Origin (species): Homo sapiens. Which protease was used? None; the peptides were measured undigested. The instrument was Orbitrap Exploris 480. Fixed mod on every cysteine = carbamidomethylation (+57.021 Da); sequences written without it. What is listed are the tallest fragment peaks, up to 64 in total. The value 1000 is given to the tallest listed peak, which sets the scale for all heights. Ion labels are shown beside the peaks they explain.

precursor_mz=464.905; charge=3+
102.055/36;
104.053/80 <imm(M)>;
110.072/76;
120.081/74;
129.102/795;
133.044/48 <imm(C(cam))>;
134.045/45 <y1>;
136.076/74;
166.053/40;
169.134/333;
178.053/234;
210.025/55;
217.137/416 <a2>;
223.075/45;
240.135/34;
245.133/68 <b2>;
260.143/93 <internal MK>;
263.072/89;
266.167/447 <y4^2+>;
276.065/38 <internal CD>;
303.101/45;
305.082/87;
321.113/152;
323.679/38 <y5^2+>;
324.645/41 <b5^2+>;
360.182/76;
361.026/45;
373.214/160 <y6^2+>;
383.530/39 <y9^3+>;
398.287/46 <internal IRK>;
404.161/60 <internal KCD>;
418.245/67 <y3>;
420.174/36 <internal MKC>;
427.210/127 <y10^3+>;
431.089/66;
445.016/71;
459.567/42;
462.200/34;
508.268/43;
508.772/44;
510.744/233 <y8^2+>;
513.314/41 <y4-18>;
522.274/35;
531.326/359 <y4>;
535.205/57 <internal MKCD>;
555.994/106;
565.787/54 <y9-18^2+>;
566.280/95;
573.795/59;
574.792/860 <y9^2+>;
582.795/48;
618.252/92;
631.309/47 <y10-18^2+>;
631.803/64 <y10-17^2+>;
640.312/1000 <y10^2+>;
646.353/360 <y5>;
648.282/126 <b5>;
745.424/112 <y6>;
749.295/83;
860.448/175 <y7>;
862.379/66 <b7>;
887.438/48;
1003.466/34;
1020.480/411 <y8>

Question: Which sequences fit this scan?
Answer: IMKCDVDIRKD
Reliability: 99%
Alternative assignments: none